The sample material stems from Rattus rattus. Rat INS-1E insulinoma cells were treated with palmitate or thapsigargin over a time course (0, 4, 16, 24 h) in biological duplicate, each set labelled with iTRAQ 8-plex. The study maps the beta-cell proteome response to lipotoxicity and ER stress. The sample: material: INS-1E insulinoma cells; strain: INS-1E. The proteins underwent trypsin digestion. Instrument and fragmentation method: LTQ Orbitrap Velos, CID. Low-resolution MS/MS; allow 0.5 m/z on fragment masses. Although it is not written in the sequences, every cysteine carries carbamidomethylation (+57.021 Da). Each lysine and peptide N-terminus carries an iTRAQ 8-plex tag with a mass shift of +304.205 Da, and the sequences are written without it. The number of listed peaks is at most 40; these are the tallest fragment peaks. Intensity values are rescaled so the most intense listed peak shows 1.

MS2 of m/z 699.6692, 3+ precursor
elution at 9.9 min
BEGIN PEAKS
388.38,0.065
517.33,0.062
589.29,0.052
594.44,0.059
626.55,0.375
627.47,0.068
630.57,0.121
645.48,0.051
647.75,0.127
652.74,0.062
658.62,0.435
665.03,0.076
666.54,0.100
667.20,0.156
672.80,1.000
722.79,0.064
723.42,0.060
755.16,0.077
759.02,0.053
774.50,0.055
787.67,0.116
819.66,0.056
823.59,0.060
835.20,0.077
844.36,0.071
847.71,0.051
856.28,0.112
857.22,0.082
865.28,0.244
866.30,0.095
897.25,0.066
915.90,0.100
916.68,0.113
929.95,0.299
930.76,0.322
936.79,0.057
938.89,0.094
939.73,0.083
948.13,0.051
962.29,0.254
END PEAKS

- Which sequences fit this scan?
  M[+15.9949]EQERQEQEERER, very high

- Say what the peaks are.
  m/z 626.55: b7^2+
m/z 962.29: b12^2+
m/z 630.57: y9^2+
m/z 823.59: y12^2+
m/z 819.66: b10^2+
m/z 759.02: y11^2+
m/z 589.29: y4